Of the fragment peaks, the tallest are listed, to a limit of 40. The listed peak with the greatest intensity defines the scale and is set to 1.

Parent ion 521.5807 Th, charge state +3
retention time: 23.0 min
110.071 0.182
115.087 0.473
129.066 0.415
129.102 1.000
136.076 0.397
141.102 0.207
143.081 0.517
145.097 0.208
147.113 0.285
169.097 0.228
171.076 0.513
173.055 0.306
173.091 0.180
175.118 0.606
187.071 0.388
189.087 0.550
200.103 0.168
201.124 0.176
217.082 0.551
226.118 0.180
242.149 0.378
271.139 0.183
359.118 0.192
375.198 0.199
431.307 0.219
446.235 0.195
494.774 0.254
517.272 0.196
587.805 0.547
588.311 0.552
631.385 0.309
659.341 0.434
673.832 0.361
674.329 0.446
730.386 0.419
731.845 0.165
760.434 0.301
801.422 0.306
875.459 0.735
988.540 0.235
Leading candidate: TDGDGEIDEAEKKR (0.99)
Mods: none
Theoretical neutral mass: 1561.7220 Da
Precursor mass error: -1.1 ppm
Matched intensity: 41%
Species: Phaeocystis antarctica
Measured neutral mass: 1561.720 Da
Stretches of unproven order: T1-D2, G3-D4, G5-E6, A10-E11
Labelled peaks:
175.12,y1
189.09,a2
217.08,b2
359.12,internal-GDGE
431.31,y3
494.77,y8²⁺
587.81,y10²⁺
588.31,y10²⁺ isotope
631.39,y5
673.83,y12²⁺
674.33,y12²⁺ isotope
760.43,y6
875.46,y7
988.54,y8

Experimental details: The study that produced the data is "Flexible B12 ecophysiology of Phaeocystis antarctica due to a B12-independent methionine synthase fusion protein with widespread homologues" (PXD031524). Sample origin: Phaeocystis antarctica. Enzyme: trypsin. Instrument of acquisition: Q Exactive.